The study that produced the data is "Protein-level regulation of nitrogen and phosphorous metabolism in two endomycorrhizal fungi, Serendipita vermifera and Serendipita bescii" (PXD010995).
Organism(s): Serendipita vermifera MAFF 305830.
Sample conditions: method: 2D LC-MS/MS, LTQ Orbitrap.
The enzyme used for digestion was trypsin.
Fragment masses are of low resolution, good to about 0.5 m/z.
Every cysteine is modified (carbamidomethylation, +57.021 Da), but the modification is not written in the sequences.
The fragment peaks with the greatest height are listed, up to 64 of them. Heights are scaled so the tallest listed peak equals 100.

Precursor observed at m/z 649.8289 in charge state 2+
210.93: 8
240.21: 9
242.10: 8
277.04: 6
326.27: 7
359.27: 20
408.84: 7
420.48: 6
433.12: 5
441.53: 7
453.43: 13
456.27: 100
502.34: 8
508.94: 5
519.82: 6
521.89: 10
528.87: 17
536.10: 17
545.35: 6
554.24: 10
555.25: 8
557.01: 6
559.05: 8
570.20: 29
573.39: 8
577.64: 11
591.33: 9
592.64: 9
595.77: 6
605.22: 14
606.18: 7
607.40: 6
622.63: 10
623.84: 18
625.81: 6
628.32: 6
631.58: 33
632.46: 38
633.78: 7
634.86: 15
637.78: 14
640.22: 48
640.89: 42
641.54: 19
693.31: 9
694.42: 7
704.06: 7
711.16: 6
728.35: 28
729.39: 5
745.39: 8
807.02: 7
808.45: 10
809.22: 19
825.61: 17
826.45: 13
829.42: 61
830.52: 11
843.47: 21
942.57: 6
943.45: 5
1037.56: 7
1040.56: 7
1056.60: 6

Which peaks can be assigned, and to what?
359.27 -> y3 +PSR, 456.27 -> y4 +P, 570.20 -> y5 +N, 728.35 -> y7 +SA, 829.42 -> y8 +T, 942.57 -> y9 +L, 1056.60 -> y10 +N, 528.87 -> y10²⁺, 843.47 -> b10, 1037.56 -> b12 +PP, 554.24 -> b7-NH3, 640.89 -> precursor-H2O²⁺, 830.52 -> y8+i

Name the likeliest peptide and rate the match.
GGAGNLTSANPPSR, probability 99%

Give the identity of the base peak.
m/z 456.27 is assigned as y4, that is, the last 4 residues (PPSR), charge 1+.

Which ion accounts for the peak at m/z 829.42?
The identity of the m/z 829.42 peak is y8: the last 8 residues (TSANPPSR), charge 1+.

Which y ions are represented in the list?
y3, y4, y5, y7, y8, y9 and y10.

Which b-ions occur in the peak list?
b10 and b12.